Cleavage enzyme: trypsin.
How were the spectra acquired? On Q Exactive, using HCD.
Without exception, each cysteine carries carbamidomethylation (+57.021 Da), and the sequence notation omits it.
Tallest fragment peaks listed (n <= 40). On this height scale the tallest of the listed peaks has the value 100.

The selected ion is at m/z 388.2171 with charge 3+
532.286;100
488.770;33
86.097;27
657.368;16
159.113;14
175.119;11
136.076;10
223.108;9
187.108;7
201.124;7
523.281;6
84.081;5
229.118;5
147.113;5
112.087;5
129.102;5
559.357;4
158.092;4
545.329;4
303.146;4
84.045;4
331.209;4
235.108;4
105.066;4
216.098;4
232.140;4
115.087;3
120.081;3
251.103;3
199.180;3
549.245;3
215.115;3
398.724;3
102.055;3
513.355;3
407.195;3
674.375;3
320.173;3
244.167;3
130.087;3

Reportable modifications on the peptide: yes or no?
No modification to report.

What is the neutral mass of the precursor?
Neutral mass = 3 × (m/z − 1.00728) = 1161.629 Da.

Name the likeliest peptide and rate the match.
VSYRPTQVGR - high

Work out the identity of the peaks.
175.12 (y1); 232.14 (y2); 331.21 (y3); 657.37 (y6); 488.77 (y8++); 532.29 (y9++); 187.11 (b2); 158.09 (y1-NH3); 215.12 (y2-NH3); 398.72 (y7-NH3++); 523.28 (y9-H2O++); 159.11 (a2); 223.11 (SY-CO internal); 251.10 (SY internal); 320.17 (YR internal); 84.05 (imm. Q-NH3); 112.09 (imm. R-NH3); 136.08 (imm. Y)

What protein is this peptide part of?
Tenascin-R (Tnr, Q8BYI9), residues 896 to 905.

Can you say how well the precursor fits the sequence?
Error +3.4 ppm vs. calculated m/z 388.2158.

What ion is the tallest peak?
What appears at m/z 532.286 is y9++, namely the last 9 residues (SYRPTQVGR), charge 2+.

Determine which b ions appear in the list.
b2.